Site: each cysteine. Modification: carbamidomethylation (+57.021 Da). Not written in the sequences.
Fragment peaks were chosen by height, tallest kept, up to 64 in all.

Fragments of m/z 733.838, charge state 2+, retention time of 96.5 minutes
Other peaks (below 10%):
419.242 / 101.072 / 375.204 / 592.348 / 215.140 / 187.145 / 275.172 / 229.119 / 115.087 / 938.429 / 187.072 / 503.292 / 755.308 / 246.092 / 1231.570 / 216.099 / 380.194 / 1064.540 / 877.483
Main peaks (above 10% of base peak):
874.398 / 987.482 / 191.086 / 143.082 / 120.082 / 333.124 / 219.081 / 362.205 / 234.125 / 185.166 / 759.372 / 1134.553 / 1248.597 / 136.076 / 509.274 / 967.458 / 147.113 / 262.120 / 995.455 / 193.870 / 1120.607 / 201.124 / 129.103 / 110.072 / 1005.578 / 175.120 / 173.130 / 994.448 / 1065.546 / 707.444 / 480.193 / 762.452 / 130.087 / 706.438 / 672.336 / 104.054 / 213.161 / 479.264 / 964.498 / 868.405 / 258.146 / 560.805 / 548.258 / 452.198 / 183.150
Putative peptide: SMNFLDSYFSQK
How sure: 99%
Mods: none
Monoisotopic mass: 1465.6548 Da
Intensity explained: 63%
Protein: Desmoglein-3 (DSG3, P32926)
Position in protein: 785-796
Neutral mass: 1465.661 Da
Stretches of unproven order: S1-M2
Labelled peaks: 874.398 y7; 987.482 y8; 191.086 a2; 120.082 immonium F; 333.124 b3; 219.081 b2; 362.205 y3; 234.125 internal-NF-28; 759.372 y6; 1134.553 y9; 1248.597 y10; 136.076 immonium Y; 509.274 y4; 147.113 y1; 262.120 internal-NF; 201.124 internal-LD-28; 129.103 y1-18; 480.193 b4; 130.087 y1-17; 672.336 y5; 104.054 immonium M; 258.146 y2-17; 452.198 a4; 101.072 immonium Q; 375.204 internal-NFL; 275.172 y2; 229.119 internal-LD; 246.092 internal-MN; 1231.570 y10-17; 216.099 internal-SQ

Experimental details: Taxon: Homo sapiens. Sample conditions: material: saliva; clinical group: healthy; fraction: 8. The fragments were produced by HCD.